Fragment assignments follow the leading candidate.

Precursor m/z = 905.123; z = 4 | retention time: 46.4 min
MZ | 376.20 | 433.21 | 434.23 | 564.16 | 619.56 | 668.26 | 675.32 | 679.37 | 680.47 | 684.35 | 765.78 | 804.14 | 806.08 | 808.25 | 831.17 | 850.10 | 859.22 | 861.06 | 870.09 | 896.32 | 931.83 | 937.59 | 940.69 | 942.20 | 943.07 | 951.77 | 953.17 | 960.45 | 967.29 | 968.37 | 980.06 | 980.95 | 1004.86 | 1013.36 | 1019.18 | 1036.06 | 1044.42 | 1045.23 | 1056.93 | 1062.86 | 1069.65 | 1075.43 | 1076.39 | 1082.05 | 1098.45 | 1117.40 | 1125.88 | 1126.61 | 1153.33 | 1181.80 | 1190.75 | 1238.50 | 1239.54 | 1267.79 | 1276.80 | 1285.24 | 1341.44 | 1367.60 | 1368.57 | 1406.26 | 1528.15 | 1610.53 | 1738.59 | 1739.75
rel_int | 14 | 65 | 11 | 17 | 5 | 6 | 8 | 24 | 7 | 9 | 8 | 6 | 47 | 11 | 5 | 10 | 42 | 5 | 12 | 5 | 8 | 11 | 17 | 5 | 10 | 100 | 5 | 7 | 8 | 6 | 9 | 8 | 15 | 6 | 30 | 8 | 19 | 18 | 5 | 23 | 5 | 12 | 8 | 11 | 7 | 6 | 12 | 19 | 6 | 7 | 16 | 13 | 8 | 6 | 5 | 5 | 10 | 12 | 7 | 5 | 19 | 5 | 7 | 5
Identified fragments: 376.20 = y1 +K(+229.16), 433.21 = y2 +G, 564.16 = y3 +M, 679.37 = y4 +D, 808.25 = y5 +E, 937.59 = y6 +E, 765.78 = y11^2, 859.22 = y13^2 +GE, 940.69 = y14^2 +Y, 1004.86 = y15^2 +Q, 668.26 = b4, 831.17 = b5 +Y, 960.45 = b6 +E, 1075.43 = b7 +D, 1610.53 = b11, 806.08 = b11^2, 1738.59 = b12 +Q, 870.09 = b12^2, 951.77 = b13^2 +Y, 980.06 = b14^2 +G, 1044.42 = b15^2 +E, 1276.80 = b19^2, 1341.44 = b20^2 +E, 850.10 = y13-H2O^2, 684.35 = y10^2 or b9^2, 1125.88 = y17^2 or b16^2, 1190.75 = y18^2 or b17^2, 1238.50 = y9 or b8, 1367.60 = y10 or b9, 434.23 = y2 isotope, 680.47 = y4 isotope, 1076.39 = b7 isotope, 1739.75 = b12 isotope
Rank 1: (+229.16)-SYGMYEDYENEQYGEYEGDEEEDMGK(+229.16) [firm, 99%]
Modifications: a TMT 6/10/11-plex tag on the N-terminus and a TMT 6/10/11-plex tag on K26
Chemical formula: C149[13C]8H219N31[15N]2O61S2
Theoretical neutral mass: 3616.4700 Da
Share of listed intensity explained: 67%
Bonds covered: 16 of 25
Protein match: Zinc finger CCCH domain-containing protein 4 (ZC3H4, Q9UPT8)
Precursor neutral mass: 3616.463 Da
Stretches of unproven order: S1-M4, Y8-E11, Y16-D19

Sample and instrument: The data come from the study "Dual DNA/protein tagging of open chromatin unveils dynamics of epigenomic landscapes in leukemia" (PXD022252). The sample comes from Homo sapiens. Conditions of this sample: material: nuclear lysate; extract: streptavidin enrichment of biotin-tagged chromatin proteins. The protein sample was treated with trypsin for digestion. Instrument: LTQ Orbitrap, CID. The fragment scans are low resolution (about ±0.5 m/z).